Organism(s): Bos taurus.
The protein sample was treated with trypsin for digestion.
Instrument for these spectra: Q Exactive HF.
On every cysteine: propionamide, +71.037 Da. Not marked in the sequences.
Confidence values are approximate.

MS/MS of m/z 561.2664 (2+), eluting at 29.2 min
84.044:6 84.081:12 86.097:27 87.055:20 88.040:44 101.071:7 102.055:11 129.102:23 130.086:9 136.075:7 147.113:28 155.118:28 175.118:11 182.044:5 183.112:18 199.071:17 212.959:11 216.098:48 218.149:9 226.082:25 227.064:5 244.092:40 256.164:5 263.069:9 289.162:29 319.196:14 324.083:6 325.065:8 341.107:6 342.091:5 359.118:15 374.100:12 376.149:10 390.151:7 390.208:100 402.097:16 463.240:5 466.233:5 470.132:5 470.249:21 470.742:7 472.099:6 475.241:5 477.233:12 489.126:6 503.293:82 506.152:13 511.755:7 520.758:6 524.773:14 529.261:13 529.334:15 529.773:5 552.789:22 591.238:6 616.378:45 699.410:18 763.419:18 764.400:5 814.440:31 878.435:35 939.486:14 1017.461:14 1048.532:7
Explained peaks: 175.118 is y1 +R; 289.162 is y3 +GG; 390.208 is y4 +T; 503.293 is y5 +I; 616.378 is y6 +L; 763.419 is y7 +M[Oxidation]; 878.435 is y8 +D; 244.092 is b2 +NE; 359.118 is b3 +D; 506.152 is b4 +M[Oxidation]; 699.410 is y7-CH4SO; 814.440 is y8-CH4SO; 226.082 is b2-H2O; 227.064 is b2-NH3; 341.107 is b3-H2O; 342.091 is b3-NH3; 489.126 is b4-NH3; 87.055 is a1; 216.098 is a2; 263.069 is internal DM[Oxidation]; 84.044 is immonium E-H2O; 86.097 is immonium L/I; 88.040 is immonium D; 102.055 is immonium E
Peptide call: NEDM[Oxidation]LITGGR
Probability correct: 0.99
Next best: nothing close
PTMs: oxidation on M4
Precursor mass error: -0.0 ppm
Explained intensity: 59%
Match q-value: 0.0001
Protein: Xanthine dehydrogenase/oxidase (XDH, P80457)
Protein's organism: Bos taurus
Observed mass: 1120.518 Da
Stretches of unproven order: N1-E2